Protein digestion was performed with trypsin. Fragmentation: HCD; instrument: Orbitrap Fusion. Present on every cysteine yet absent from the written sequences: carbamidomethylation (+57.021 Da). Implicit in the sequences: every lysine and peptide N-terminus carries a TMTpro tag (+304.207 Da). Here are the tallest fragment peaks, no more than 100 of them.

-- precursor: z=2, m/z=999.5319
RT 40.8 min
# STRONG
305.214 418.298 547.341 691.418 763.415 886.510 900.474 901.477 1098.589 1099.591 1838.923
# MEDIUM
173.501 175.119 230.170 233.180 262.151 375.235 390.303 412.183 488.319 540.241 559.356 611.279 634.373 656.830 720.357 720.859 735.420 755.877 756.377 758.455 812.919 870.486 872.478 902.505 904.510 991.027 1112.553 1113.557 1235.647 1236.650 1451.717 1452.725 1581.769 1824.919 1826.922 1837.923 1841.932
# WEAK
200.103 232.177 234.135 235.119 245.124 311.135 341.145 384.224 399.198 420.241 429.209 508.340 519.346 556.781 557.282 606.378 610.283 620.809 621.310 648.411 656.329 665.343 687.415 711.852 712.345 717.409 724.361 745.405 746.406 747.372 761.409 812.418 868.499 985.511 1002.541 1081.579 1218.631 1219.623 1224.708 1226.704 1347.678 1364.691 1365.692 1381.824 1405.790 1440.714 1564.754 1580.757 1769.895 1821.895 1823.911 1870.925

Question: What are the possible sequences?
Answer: LESEHPDQAQAILSR
ID confidence: high, 99%

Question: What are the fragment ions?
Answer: y1 at 175.119, y2 at 262.151, y3 at 375.235, y4 at 488.319, y5 at 559.356, y6 at 687.415, y7 at 758.455, y8 at 886.510, y10 at 1098.589, y11 at 1235.647, y12 at 1364.691, y13 at 1451.717, y14 at 1580.757, b1 at 418.298, b2 at 547.341, b3 at 634.373, b4 at 763.415, b5 at 900.474, b7 at 1112.553, b7²⁺ at 556.781, b8²⁺ at 620.809, b9²⁺ at 656.329, b10²⁺ at 720.357, b11²⁺ at 755.877, b12²⁺ at 812.418, y2-NH3 at 245.124, y8-H2O at 868.499, y11-NH3 at 1218.631, b4-H2O at 745.405, a1 at 390.303, a2 at 519.346, a3 at 606.378, a4 at 735.420, a5 at 872.478, precursor-NH3²⁺ at 991.027, QA internal at 200.103, HP internal at 235.119, PDQ internal at 341.145, AQAI internal at 384.224, QAQA internal at 399.198, PDQA internal at 412.183, PDQAQ internal at 540.241, PDQAQA internal at 611.279, intact tag at 305.214, b8²⁺ iso1 at 621.310, b9²⁺ iso1 at 656.830, b12²⁺ iso1 at 812.919, b5 iso1 at 901.477, y11 iso1 at 1236.650, y12 iso1 at 1365.692

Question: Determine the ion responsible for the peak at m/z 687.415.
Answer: What appears at m/z 687.415 is y6, namely the last 6 residues (QAILSR), charge 1+.

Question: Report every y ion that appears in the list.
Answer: y1, y2, y3, y4, y5, y6, y7, y8, y10, y11, y12, y13 and y14.

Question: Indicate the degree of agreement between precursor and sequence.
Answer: That is an error of -0.5 ppm, since the calculated m/z is 999.5324.

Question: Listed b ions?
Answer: b1, b2, b3, b4, b5, b7, b8, b9, b10, b11 and b12.